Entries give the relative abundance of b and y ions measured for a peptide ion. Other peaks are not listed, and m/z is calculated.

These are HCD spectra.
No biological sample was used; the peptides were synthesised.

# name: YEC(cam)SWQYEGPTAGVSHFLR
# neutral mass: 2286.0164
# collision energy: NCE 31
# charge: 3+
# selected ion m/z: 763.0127
m/z, Rel. Int., label
175.119, 826, y1+
286.669, 26, y4++
288.203, 292, y2+
293.113, 1000, b2+
379.719, 24, y6++
408.230, 71, y7++
435.271, 265, y3+
443.748, 71, y8++
453.144, 194, b3+
494.272, 120, y9++
540.176, 103, b4+
542.799, 222, y10++
571.309, 529, y11++
635.831, 195, y12++
659.362, 593, y5+
717.362, 679, y13++
726.255, 110, b5+
758.431, 161, y6+
781.392, 213, y14++
815.452, 767, y7+
854.314, 65, b6+
874.431, 262, y15++
886.489, 331, y8+
917.947, 94, y16++
926.883, 19, b16++
987.537, 108, y9+
997.963, 206, y17++
1017.377, 19, b7+
1062.484, 108, y18++
1084.590, 358, y10+
1141.611, 555, y11+
1146.420, 47, b8+
1270.654, 469, y12+
1433.717, 210, y13+

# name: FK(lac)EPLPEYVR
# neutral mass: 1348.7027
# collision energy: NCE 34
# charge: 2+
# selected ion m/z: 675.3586
m/z, Rel. Int., label
175.119, 508, y1+
274.187, 34, y2+
332.177, 73, y5++
348.192, 536, b2+
437.245, 88, y7++
437.251, 88, y3+
477.234, 221, b3+
663.346, 385, y5+
776.430, 40, y6+
873.483, 1000, y7+
1002.525, 334, y8+
1076.530, 249, b8+

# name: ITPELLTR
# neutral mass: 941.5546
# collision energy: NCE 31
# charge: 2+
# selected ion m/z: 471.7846
m/z, Rel. Int., label
175.119, 113, y1+
215.139, 274, b2+
251.671, 1, y4++
276.167, 51, y2+
312.192, 4, b3+
316.192, 1, y5++
364.719, 1000, y6++
389.251, 106, y3+
415.243, 52, y7++
441.234, 7, b4+
502.335, 385, y4+
554.318, 9, b5+
631.377, 260, y5+
667.403, 1, b6+
728.430, 899, y6+
768.450, 4, b7+
829.478, 40, y7+

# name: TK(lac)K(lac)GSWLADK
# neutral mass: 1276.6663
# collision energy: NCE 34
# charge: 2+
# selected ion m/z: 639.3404
m/z, Rel. Int., label
147.113, 334, y1+
262.140, 282, y2+
302.171, 517, b2+
333.177, 299, y3+
446.261, 190, y4+
502.287, 198, b3+
588.817, 180, y9++
632.340, 112, y5+
719.372, 107, y6+
776.394, 821, y7+
976.510, 1000, y8+
1176.626, 89, y9+

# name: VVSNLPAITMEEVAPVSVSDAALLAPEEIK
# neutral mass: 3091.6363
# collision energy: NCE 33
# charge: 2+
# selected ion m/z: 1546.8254
m/z, Rel. Int., label
147.113, 24, y1+
199.144, 146, b2+
260.197, 76, y2+
286.176, 48, b3+
389.239, 83, y3+
400.219, 121, b4+
513.303, 353, b5+
518.282, 51, y4+
610.356, 30, b6+
615.335, 1000, y5+
681.393, 158, b7+
686.372, 554, y6+
794.477, 150, b8+
799.456, 281, y7+
895.525, 26, b9+
912.540, 153, y8+
983.577, 101, y9+
1054.614, 185, y10+
1099.567, 29, y21++
1169.641, 27, y11+
1256.673, 172, y12+
1284.650, 22, b12+
1355.742, 24, y13+
1383.719, 27, b13+
1442.774, 129, y14+
1638.895, 479, y16+
1709.932, 201, y17+
1809.000, 57, y18+
1938.043, 35, y19+

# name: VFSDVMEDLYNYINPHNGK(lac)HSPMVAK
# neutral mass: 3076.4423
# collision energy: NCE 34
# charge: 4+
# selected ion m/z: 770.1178
m/z, Rel. Int., label
147.113, 113, y1+
218.150, 49, y2+
247.144, 128, b2+
317.218, 45, y3+
449.203, 57, b4+
545.312, 101, y5+
632.344, 50, y6+
639.325, 121, y11++
679.312, 52, b6+
687.851, 278, y12++
770.356, 1000, b19+++
801.414, 106, y14++
882.946, 82, y15++
939.968, 121, y16++
1021.499, 159, y17++
1026.540, 90, y9+
1140.583, 77, y10+
1374.695, 177, y12+
1488.738, 53, y13+

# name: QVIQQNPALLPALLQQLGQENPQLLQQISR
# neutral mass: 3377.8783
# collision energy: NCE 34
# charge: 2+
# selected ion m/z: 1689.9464
m/z, Rel. Int., label
175.119, 149, y1+
228.134, 295, b2+
262.151, 224, y2+
341.218, 224, b3+
375.235, 182, y3+
469.277, 281, b4+
503.294, 261, y4+
597.336, 204, b5+
631.352, 404, y5+
711.378, 248, b6+
744.436, 280, y6+
857.520, 210, y7+
879.468, 118, b8+
992.552, 174, b9+
1082.632, 1000, y9+
1105.636, 189, b10+
1196.675, 372, y10+
1325.717, 177, y11+
1510.797, 426, y13+
1623.881, 173, y14+
1751.940, 87, y15+
1879.998, 117, y16+
1993.083, 93, y17+

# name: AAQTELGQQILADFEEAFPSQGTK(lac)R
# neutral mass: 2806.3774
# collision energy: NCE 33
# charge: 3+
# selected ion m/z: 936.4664
m/z, Rel. Int., label
143.081, 53, b2+
175.119, 170, y1+
271.140, 47, b3+
372.188, 51, b4+
423.227, 203, y7++
496.762, 74, y8++
501.230, 58, b5+
533.304, 115, y4+
614.314, 50, b6+
661.363, 57, y5+
671.336, 50, b7+
748.395, 141, y6+
845.448, 1000, y7+
927.453, 92, b9+
992.516, 241, y8+
1040.537, 100, b10+
1063.553, 170, y9+
1192.596, 86, y10+
1468.707, 56, y12+

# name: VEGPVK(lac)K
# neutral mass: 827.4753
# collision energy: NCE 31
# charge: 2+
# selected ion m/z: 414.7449
m/z, Rel. Int., label
147.113, 110, y1+
229.118, 430, b2+
272.179, 103, y4++
286.140, 60, b3+
300.689, 33, y5++
341.692, 8, b6++
347.229, 313, y2+
383.193, 40, b4+
446.297, 70, y3+
482.261, 5, b5+
543.350, 119, y4+
600.372, 1000, y5+
682.377, 5, b6+
729.414, 320, y6+

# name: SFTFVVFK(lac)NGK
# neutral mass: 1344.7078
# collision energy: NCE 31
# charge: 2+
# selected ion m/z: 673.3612
m/z, Rel. Int., label
147.113, 542, y1+
204.134, 279, y2+
235.108, 1000, b2+
333.184, 208, y5++
336.155, 715, b3+
432.253, 622, y7++
483.224, 415, b4+
518.293, 309, y4+
556.311, 17, y9++
582.292, 66, b5+
665.362, 782, y5+
681.361, 276, b6+
764.430, 497, y6+
863.499, 158, y7+
1010.567, 12, y8+
1111.615, 139, y9+
1142.588, 17, b9+

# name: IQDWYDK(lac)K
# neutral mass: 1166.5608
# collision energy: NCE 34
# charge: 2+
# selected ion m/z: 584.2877
m/z, Rel. Int., label
147.113, 1000, y1+
242.150, 299, b2+
347.229, 555, y2+
357.177, 168, b3+
406.203, 120, y5++
462.256, 156, y3+
625.319, 200, y4+
811.398, 292, y5+
926.425, 307, y6+
1054.484, 196, y7+

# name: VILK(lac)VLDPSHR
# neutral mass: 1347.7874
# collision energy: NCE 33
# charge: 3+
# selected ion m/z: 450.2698
m/z, Rel. Int., label
175.119, 419, y1+
213.160, 148, b2+
248.635, 115, y4++
312.178, 48, y2+
326.244, 34, b3+
399.210, 83, y3+
496.263, 1000, y4+
526.360, 37, b4+
611.290, 61, y5+
724.374, 148, y6+
823.442, 205, y7+
1023.558, 28, y8+

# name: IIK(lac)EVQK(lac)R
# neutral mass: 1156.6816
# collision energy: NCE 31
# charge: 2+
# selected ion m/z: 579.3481
m/z, Rel. Int., label
175.119, 701, y1+
227.175, 210, b2+
328.205, 4, b5++
375.235, 97, y2+
427.292, 153, b3+
466.264, 300, y6++
503.294, 232, y3+
522.806, 160, y7++
556.334, 25, b4+
602.362, 281, y4+
655.403, 10, b5+
731.405, 761, y5+
783.461, 2, b6+
931.521, 1000, y6+
983.577, 5, b7+
1044.605, 89, y7+